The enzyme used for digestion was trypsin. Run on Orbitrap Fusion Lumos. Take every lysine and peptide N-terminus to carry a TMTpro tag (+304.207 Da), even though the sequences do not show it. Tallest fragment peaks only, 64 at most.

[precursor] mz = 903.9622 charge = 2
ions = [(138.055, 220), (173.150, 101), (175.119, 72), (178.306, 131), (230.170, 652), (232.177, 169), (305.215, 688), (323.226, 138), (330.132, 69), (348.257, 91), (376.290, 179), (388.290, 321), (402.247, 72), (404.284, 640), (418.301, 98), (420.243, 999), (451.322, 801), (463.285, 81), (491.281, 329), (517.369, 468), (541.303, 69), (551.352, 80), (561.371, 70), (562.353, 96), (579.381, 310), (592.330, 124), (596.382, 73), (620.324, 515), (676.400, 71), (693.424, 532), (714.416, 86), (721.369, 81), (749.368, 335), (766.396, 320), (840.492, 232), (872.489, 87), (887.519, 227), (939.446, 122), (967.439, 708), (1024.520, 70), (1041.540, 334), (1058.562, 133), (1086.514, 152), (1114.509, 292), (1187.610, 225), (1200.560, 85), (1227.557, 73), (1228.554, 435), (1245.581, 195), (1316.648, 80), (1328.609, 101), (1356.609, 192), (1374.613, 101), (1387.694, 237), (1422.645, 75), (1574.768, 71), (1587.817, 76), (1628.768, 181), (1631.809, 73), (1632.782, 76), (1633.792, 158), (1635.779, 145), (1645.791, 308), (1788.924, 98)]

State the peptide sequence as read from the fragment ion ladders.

The uncharged mass of the precursor at m/z 903.9622 (2+) is 1805.910 Da.

y ladder from the C-terminus, baseline water + proton = 19.018:
y1 451.322: +432.304 = K(+304.21)
y2 579.381: +128.059 = Q
y3 693.424: +114.043 = N
y4 840.492: +147.068 = F
y 1058.562: +218.070 = a gap that could be A + M(+15.99), or M + S
y 1187.610: +129.048 = E
y 1316.648: +129.038 = E
y 1387.694: +71.046 = A
Last y ion to whole peptide (MH+): 419.22 = D with the terminal +304.21

In the b series, reading runs from the N-terminus and begins at a proton (1.007):
b1 420.243: +419.236 = D with the terminal +304.21
b2 491.281: +71.038 = A
b3 620.324: +129.043 = E
b4 749.368: +129.044 = E
b 967.439: +218.071 = a gap that could be A + M(+15.99), or M + S
b 1114.509: +147.070 = F
b 1228.554: +114.045 = N
b 1356.609: +128.055 = Q
Mass difference, last b ion to MH+ minus H2O: 432.30 = K(+304.21)

Partial sequence: DAEE[218.071]FNQK.

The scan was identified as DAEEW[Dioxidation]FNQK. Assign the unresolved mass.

The gap of 218.071 is W[Dioxidation], calculated 218.069.
Peptide mass: 1805.908 Da (calculated).

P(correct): 90%
What each peak is: intact tag at 305.215, internal-AEE at 330.132, b1 at 420.243, y1 at 451.322, a2 at 463.285, b2 at 491.281, y2-H2O at 561.371, y2-NH3 at 562.353, y2 at 579.381, a3 at 592.330, b3 at 620.324, y3-NH3 at 676.400, y3 at 693.424, a4 at 721.369, b4 at 749.368, y4 at 840.492, a5 at 939.446, b5 at 967.439, y5-NH3 at 1041.540, y5 at 1058.562, a6 at 1086.514, b6 at 1114.509, y6 at 1187.610, a7 at 1200.560, b7 at 1228.554, y7 at 1316.648, a8 at 1328.609, b8 at 1356.609, y8 at 1387.694